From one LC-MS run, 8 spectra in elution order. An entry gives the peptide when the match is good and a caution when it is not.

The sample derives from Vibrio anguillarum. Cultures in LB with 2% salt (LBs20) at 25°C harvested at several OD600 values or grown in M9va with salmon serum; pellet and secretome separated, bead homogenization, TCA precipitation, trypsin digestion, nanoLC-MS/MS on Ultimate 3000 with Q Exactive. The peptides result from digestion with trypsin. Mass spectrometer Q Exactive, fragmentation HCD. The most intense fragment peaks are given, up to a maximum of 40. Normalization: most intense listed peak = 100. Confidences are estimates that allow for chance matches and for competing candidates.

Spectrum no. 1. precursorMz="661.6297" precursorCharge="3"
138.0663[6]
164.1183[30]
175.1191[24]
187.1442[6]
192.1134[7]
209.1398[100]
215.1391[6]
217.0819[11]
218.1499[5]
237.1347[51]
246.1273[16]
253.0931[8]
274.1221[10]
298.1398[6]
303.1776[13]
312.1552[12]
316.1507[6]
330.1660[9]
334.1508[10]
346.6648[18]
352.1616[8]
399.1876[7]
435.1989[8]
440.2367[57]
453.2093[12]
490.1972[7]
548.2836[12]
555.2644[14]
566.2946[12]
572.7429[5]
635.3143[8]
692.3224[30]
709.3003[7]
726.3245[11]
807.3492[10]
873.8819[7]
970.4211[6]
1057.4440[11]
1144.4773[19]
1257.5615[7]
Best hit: HVDTIC[+57.0215]ISSYDHDHQR (99%)
Molecular formula: C82H123N27O29S
Calculated monoisotopic mass: 1981.8701 Da
Cleavages seen: 14 of 15
Organism: Vibrio anguillarum
Order taken from the database: H1-V2
What each peak is: y1+ at 175.1191; int TI-CO at 187.1442; a2+ at 209.1398; int TI at 215.1391; int DT at 217.0819; b2+ at 237.1347; int IC[+57.0215]-CO at 246.1273; int DH at 253.0931; int IC[+57.0215] at 274.1221; int VDT-H2O at 298.1398; y2+ at 303.1776; int DTI-H2O at 312.1552; int VDT at 316.1507; int DTI at 330.1660; b3-H2O+ at 334.1508; y5++ at 346.6648; b3+ at 352.1616; b4-H2O+ at 435.1989; y3+ at 440.2367; b4+ at 453.2093; int DTIC[+57.0215] at 490.1972; b5-H2O+ at 548.2836; y4+ at 555.2644; b5+ at 566.2946; y9++ at 572.7429; y5+ at 692.3224; y11++ at 709.3003; b6+ at 726.3245; y6+ at 807.3492; y14++ at 873.8819; y7+ at 970.4211; y8+ at 1057.4440; y9+ at 1144.4773; y10+ at 1257.5615

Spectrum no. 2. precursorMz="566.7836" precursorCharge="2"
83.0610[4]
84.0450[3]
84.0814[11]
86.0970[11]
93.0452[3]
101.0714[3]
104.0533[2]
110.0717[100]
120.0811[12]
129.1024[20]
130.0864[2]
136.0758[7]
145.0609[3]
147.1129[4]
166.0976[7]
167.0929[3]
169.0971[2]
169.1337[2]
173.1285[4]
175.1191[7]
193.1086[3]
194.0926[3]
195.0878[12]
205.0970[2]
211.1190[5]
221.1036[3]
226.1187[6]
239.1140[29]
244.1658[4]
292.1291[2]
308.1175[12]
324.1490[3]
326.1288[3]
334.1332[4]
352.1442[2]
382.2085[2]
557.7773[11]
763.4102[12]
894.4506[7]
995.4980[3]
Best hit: HTMPASVFSR (90%)
Molecular formula: C49H77N15O14S
Calculated monoisotopic mass: 1131.5495 Da
Cleavages seen: 4 of 9
Order taken from the database: P4-S9
What each peak is: Imm-M at 104.0533; Imm-H at 110.0717; Imm-F at 120.0811; int PA at 169.0971; y1+ at 175.1191; a2+ at 211.1190; b2-H2O+ at 221.1036; b2+ at 239.1140; b3-H2O+ at 352.1442; y7++ at 382.2085; parent-H2O++ at 557.7773; y7+ at 763.4102; y8+ at 894.4506; y9+ at 995.4980

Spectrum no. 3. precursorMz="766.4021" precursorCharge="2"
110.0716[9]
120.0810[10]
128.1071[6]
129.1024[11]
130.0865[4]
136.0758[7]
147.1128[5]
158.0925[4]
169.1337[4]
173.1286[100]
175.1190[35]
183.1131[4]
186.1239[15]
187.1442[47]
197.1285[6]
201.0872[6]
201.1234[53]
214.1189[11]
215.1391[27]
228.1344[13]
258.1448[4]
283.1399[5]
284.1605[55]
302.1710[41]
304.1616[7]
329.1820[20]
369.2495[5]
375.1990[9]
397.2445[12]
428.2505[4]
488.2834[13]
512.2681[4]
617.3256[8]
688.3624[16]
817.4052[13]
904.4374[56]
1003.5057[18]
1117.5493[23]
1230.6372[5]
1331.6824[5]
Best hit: SITLNVSEAELAER (99%)
Molecular formula: C64H110N18O25
Calculated monoisotopic mass: 1530.7890 Da
Cleavages seen: 12 of 13
Organism: Vibrio anguillarum
Order taken from the database: S1-I2
What each peak is: y1-NH3+ at 158.0925; a2+ at 173.1286; y1+ at 175.1190; b2-H2O+ at 183.1131; int NV-CO at 186.1239; int IT-CO at 187.1442; int IT-H2O at 197.1285; int EA at 201.0872; b2+ at 201.1234; int NV at 214.1189; int IT at 215.1391; int LN at 228.1344; b3-H2O+ at 284.1605; b3+ at 302.1710; y2+ at 304.1616; int TLN at 329.1820; y3+ at 375.1990; b4-H2O+ at 397.2445; int TLNV at 428.2505; y4+ at 488.2834; b5-NH3+ at 512.2681; y5+ at 617.3256; y6+ at 688.3624; y7+ at 817.4052; y8+ at 904.4374; y9+ at 1003.5057; y10+ at 1117.5493; y11+ at 1230.6372; y12+ at 1331.6824

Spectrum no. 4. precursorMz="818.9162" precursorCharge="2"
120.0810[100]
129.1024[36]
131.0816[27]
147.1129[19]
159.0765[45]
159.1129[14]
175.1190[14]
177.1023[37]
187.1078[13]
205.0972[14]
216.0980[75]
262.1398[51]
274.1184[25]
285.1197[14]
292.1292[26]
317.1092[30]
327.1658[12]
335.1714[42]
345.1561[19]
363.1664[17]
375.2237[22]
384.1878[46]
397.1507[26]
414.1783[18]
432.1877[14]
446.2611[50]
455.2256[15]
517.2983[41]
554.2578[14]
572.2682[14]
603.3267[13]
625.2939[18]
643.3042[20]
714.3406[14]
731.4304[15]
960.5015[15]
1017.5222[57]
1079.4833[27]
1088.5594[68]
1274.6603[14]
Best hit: SAGFSVAGGGDTLAAIDK (99%)
Molecular formula: C70H113N19O26
Calculated monoisotopic mass: 1635.8104 Da
Cleavages seen: 12 of 17
Organism: Vibrio anguillarum
Order taken from the database: S1-A2, S5-V6, G9-D11, T12-L13
What each peak is: Imm-F at 120.0810; y1-H2O+ at 129.1024; a2+ at 131.0816; y1+ at 147.1129; b2+ at 159.0765; int SV-CO at 159.1129; int GF-CO at 177.1023; int SV at 187.1078; int GF at 205.0972; b3+ at 216.0980; y2+ at 262.1398; int GFS-H2O at 274.1184; int GFS at 292.1292; a4+ at 335.1714; b4-H2O+ at 345.1561; b4+ at 363.1664; y3+ at 375.2237; b5-H2O+ at 432.1877; y4+ at 446.2611; y5+ at 517.2983; y7+ at 731.4304; y10+ at 960.5015; y11+ at 1017.5222; y12+ at 1088.5594; y14+ at 1274.6603

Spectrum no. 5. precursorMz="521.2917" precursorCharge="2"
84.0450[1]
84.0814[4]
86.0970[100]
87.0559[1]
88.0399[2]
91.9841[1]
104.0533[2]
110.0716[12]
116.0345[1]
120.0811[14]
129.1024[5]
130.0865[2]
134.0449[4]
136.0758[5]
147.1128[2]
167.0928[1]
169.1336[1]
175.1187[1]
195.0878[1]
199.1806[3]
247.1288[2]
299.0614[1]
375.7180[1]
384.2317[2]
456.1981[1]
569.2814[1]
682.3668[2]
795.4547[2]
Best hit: LIGHFNIID (90%)
Molecular formula: C49H76N12O13
Calculated monoisotopic mass: 1040.5655 Da
Cleavages seen: 3 of 8
Organism: Vibrio anguillarum
Order taken from the database: L1-N6
What each peak is: Imm-L/I at 86.0970; Imm-N at 87.0559; Imm-D at 88.0399; Imm-H at 110.0716; y1-H2O+ at 116.0345; Imm-F at 120.0811; y1+ at 134.0449; int GH-CO at 167.0928; int GH at 195.0878; a2+ at 199.1806; y2+ at 247.1288; int GHFN at 456.1981; b6+ at 682.3668; b7+ at 795.4547

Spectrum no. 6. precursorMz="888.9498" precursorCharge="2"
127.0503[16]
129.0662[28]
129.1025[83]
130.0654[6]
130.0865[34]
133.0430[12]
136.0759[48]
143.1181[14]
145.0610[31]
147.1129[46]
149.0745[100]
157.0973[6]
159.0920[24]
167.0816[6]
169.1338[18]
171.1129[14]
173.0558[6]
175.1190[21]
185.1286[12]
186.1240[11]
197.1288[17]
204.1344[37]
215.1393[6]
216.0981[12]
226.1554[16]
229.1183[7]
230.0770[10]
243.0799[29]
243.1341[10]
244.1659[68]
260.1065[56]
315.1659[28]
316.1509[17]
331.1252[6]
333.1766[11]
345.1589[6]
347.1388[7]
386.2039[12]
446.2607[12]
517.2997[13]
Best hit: MQSDLVELC[+57.0215]LAALEGK (90%)
Molecular formula: C75H129N19O26S2
Calculated monoisotopic mass: 1775.8798 Da
Cleavages seen: 7 of 15
Organism: Vibrio anguillarum
Order taken from the database: M1-Q2, D4-A11
What each peak is: y1-H2O+ at 129.1025; y1-NH3+ at 130.0865; Imm-C(cam) at 133.0430; y1+ at 147.1129; y2-H2O+ at 186.1240; y2+ at 204.1344; b2-NH3+ at 243.0799; b2+ at 260.1065; y3-H2O+ at 315.1659; y3-NH3+ at 316.1509; int QSD at 331.1252; y3+ at 333.1766; int C[+57.0215]LA at 345.1589; b3+ at 347.1388; y4+ at 446.2607; y5+ at 517.2997

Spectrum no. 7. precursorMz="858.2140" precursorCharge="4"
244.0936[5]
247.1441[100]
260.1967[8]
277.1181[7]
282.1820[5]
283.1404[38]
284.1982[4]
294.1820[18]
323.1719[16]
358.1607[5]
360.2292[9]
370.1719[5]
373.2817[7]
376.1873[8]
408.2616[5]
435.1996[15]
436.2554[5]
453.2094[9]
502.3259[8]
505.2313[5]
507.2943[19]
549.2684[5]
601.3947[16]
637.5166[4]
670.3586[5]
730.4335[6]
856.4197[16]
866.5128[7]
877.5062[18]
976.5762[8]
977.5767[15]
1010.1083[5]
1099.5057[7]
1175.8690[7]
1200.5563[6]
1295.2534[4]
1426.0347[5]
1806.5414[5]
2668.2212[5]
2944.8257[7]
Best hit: FVIPPQLAYGEQDTPTIPANSTLVFEVELLK (90%)
Molecular formula: C160H249N35O48
Calculated monoisotopic mass: 3428.8119 Da
Cleavages seen: 10 of 30
Order taken from the database: F1-V2, P4-A8, Y9-L23, L30-K31
What each peak is: int QD at 244.0936; b2+ at 247.1441; y2+ at 260.1967; int FE at 277.1181; int IPA at 282.1820; int PAN at 283.1404; int PPQ at 323.1719; int EVE at 358.1607; b3+ at 360.2292; int PANS at 370.1719; y3+ at 373.2817; int VFE at 376.1873; int IPPQ at 436.2554; y4+ at 502.3259; int FEVE at 505.2313; int PPQLA at 507.2943; y5+ at 601.3947; int PPQLAY at 670.3586; y6+ at 730.4335; b8+ at 866.5128; y7+ at 877.5062; y8+ at 976.5762

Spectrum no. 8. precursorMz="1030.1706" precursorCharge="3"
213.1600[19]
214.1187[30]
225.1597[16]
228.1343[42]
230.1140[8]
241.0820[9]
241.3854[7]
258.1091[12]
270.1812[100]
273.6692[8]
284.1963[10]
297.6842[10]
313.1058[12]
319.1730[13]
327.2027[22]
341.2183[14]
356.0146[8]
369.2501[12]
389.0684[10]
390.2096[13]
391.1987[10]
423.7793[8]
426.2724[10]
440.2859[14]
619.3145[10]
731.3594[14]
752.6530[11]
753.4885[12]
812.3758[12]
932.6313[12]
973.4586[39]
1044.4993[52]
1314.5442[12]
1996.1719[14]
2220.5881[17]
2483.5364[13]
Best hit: GVIVAMTLQEAEDAIQDM[+15.9949]LAGNAFGHAGSR (55%) / GVIVAM[+15.9949]TLQEAEDAIQDMLAGNAFGHAGSR (35%)
Organism: Vibrio anguillarum
What each peak is (best match): int VI at 213.1600; int QE-CO at 230.1140; int QE at 258.1091; b3+ at 270.1812; int IVA at 284.1963; y3+ at 319.1730; b4+ at 369.2501; y4+ at 390.2096; b5+ at 440.2859; y7+ at 731.3594; y10+ at 973.4586; y11+ at 1044.4993